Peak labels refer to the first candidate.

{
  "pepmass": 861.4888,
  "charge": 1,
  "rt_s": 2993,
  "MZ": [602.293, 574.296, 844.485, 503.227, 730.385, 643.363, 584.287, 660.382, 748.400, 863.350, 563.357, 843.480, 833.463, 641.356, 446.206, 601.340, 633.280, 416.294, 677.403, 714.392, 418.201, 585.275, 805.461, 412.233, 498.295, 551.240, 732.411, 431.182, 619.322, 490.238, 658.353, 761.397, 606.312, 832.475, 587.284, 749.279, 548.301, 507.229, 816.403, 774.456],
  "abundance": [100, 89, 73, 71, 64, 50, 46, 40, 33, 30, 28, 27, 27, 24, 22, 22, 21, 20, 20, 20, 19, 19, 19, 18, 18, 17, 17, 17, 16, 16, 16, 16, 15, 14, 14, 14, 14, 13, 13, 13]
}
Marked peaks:
m/z 602.293: b6+
m/z 574.296: a6+
m/z 503.227: b5+
m/z 730.385: b7+
m/z 643.363: PNFGVK internal
m/z 584.287: b6-H2O+
m/z 660.382: y6-NH3+
m/z 563.357: y5+
m/z 843.480: parent-H2O+
m/z 446.206: b4+
m/z 416.294: y4+
m/z 677.403: y6+
m/z 585.275: b6-NH3+
m/z 774.456: y7+
Sequence: SPNFGVKL (99%)
Modified residues: none; Mass error: +6.9 ppm; Share of listed intensity explained: 53%; Bond coverage: 7 of 7; Protein: Hepatocyte nuclear factor 1-beta (HNF1B, P35680); Protein's organism: Homo sapiens; Observed mass: 860.482 Da; Residues whose order the peaks leave open: none

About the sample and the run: The sample was prepared from Homo sapiens. The study asks how interferon-alpha changes the HLA class I peptide repertoire presented by pancreatic beta cells, relevant to type 1 diabetes. This dataset holds the validation arm: HLA-I-bound peptides eluted from untreated primary human islet preparations from two non-diabetic donors, each injected twice. Recorded for this sample: material: pancreatic islets; clinical group: non-diabetic donor; treatment: none (untreated); extract: HLA class I-bound peptides (W6/32 immunoprecipitation). Was there a digestion step? No, the peptides were measured without protease treatment. Mass spectrometer: timsTOF SCP.